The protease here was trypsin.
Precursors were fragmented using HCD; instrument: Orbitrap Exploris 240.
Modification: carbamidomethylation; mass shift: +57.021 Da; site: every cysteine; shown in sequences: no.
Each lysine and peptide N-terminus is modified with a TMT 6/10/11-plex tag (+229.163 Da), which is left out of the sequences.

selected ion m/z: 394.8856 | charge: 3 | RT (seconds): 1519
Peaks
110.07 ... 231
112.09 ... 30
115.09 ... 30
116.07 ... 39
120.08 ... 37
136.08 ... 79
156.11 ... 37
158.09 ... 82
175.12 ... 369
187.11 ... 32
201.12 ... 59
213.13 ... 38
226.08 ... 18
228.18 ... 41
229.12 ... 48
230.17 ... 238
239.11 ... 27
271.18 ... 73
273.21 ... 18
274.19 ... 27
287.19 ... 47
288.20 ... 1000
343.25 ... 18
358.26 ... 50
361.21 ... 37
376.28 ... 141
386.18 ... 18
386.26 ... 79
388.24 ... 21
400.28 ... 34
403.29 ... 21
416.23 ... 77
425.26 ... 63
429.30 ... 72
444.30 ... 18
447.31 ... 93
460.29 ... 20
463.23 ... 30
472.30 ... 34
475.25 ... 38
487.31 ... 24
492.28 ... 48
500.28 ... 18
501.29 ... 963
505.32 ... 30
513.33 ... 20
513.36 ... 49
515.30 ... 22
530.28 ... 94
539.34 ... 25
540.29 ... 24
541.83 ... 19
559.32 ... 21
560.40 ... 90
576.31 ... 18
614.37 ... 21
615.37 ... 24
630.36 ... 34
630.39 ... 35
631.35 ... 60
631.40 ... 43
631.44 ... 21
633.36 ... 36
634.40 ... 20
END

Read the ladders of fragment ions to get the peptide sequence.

Precursor neutral mass is 1181.635 Da (m/z 394.8856, charge state 3+).

y series (read from the C-terminus; start 19.018, water plus a proton):
y1 175.12: +156.10 = R
y2 288.20: +113.08 = L/I
y3 425.26: +137.06 = H
y4 540.29: +115.03 = D
Taking the last y ion from MH+ leaves 642.35 = an unassigned stretch

b ions read from the N-terminal end; the starting point is a proton (1.007):
b1 287.19: +286.18 = G with the terminal +229.16
b2 416.23: +129.04 = E
b3 530.28: +114.05 = N

Given the precursor mass, the b ion at 530.28 and the y ion at 540.29 break bonds that are 113.08 apart: L/I

Spectrum assigned to GENLDHLR (calc. 1181.636 Da). These steps cannot tell L from I.

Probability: 0.99
What each peak is: 110.07 [imm H], 112.09 [imm R-NH3], 158.09 [y1-NH3], 175.12 [y1], 201.12 [int LD-CO], 213.13 [y3++], 229.12 [int LD], 230.17 [tag ion], 271.18 [y2-NH3], 287.19 [b1], 288.20 [y2], 388.24 [a2], 416.23 [b2], 425.26 [y3], 530.28 [b3], 540.29 [y4]